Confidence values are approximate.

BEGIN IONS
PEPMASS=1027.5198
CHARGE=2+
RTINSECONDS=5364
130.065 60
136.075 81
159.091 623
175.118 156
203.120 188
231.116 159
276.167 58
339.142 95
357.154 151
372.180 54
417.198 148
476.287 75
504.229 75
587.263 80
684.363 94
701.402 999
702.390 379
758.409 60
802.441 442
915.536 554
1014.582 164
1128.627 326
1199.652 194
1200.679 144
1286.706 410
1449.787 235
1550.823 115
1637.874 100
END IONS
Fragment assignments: 175.118 is y1+, 276.167 is y2+, 476.287 is y4+, 701.402 is y7+, 802.441 is y8+, 915.536 is y9+, 1014.582 is y10+, 1128.627 is y11+, 1199.652 is y12+, 1286.706 is y13+, 1449.787 is y14+, 1550.823 is y15+, 1637.874 is y16+, 231.116 is b2+, 417.198 is b3+, 504.229 is b4+, 684.363 is y7-NH3+, 587.263 is b5-H2O+, 203.120 is a2+, 136.075 is immonium Y, 159.091 is immonium W
Top hit: MVWSTYSANVLTPGATVTR
Reliability: near certain
Next best: none
Modified residues: none; Calculated mass: 2053.0303 Da; Explained intensity: 85%; Backbone bonds with an ion: 14 of 18; Measured neutral mass: 2053.025 Da; Stretches of unproven order: M1-V2, P13-A15, T16-V17

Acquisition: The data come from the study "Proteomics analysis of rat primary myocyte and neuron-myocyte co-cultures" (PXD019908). The analysed material came from Rattus norvegicus. Digested with trypsin. The spectra were recorded on Q Exactive.